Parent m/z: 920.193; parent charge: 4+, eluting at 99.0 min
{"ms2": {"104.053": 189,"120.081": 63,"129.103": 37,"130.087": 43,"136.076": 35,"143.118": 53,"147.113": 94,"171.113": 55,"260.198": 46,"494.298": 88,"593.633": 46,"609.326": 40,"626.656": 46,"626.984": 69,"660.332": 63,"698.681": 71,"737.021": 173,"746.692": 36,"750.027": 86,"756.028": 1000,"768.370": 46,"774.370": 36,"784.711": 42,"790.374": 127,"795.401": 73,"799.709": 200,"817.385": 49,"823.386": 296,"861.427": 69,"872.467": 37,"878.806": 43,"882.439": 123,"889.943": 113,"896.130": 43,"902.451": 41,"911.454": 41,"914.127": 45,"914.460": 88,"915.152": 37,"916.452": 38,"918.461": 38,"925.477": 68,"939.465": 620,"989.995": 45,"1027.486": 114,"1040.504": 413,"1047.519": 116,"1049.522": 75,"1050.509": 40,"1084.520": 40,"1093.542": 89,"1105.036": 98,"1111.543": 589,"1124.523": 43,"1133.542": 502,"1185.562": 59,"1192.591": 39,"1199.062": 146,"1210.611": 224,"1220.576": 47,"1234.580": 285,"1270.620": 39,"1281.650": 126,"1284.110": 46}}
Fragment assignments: 147.113 y1 +K, 260.198 y2 +L, 494.298 y4 +SF, 609.326 y5 +D, 795.401 y6 +W, 882.439 y7 +S, 939.465 y8 +G, 1040.504 y9 +T, 1111.543 y10 +A, 1210.611 y11 +V, 1281.650 y12 +A, 1093.542 y32+++, 1049.522 b11, 660.332 b13++ +NR, 861.427 b17++, 889.943 b18++ +G, 593.633 b18+++, 626.656 b19+++ +V, 989.995 b20++ +T, 1047.519 b21++ +D, 698.681 b21+++, 1105.036 b22++ +D, 737.021 b22+++, 1133.542 b23++ +G, 756.028 b23+++, 1199.062 b24++ +M, 799.709 b24+++, 1234.580 b25++ +A, 823.386 b25+++, 1284.110 b26++ +V, 129.103 y1-H2O, 130.087 y1-NH3, 1192.591 y11-H2O, 1124.523 b23-H2O++, 143.118 internal LG-CO, 171.113 internal LG, 104.053 Imm-M, 120.081 Imm-F
Putative peptide: GDRAGVLAGHDNRVSCLGVTDDGMAVATGSWDSFLK
Posterior probability: 99%
Explained intensity: 82%; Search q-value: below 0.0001; Source protein: Guanine nucleotide-binding protein G(I)/G(S)/G(T) subunit beta-2 (Gnb2, P62880); Location: 302-337; Taxon: Mus musculus; Stretches of unproven order: G1-A4, G5-D11, N12-R13, V14-L17, S33-F34

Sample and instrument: Organism(s): Mus musculus. Sample details: strain: C57BL/10J; extract: SDS lysate, MED FASP LysC and trypsin digest. The proteins were cleaved with trypsin. How were the spectra acquired? On Q Exactive HF, using HCD.